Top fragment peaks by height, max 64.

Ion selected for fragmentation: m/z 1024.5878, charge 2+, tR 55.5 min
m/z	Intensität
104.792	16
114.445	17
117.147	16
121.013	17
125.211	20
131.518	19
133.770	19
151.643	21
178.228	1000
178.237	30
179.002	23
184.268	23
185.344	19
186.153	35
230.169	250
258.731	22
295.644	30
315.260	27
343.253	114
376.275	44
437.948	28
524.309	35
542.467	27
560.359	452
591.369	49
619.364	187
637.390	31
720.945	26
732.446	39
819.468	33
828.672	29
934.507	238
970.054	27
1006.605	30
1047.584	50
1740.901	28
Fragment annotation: 230.169 whole tag | 315.260 a1 | 343.253 b1 | 376.275 y1 | 560.359 y3 | 591.369 a3 | 619.364 b3 | 732.446 b4 | 934.507 b6 | 1047.584 b7
Possible sequences: {"[TMT6plex]-LFEISDIVVQDPSK[TMT6plex]": 0.99}
Modified residues: a TMT 6/10/11-plex tag on the N-terminus and a TMT 6/10/11-plex tag on K14
Elemental formula: C88[13C]8H156N18[15N]2O28
Error: +0.2 ppm
Share of listed intensity explained: 47%
Bond coverage: 7 of 13
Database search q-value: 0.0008
Order not fixed by the main ion series: F2-E3, S5-D6, V8-D11, P12-S13

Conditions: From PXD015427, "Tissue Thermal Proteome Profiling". The biological material was derived from Rattus norvegicus. Thermal proteome profiling is applied to tissues from animals dosed with the histone deacetylase inhibitor panobinostat, and to whole blood, to map proteome-wide thermal stability and organ-specific target and off-target engagement. Samples heated across a temperature range are multiplexed with TMT10 labels, so each run holds several temperature points. Digest: trypsin. Mass spectrometer Q Exactive, fragmentation HCD.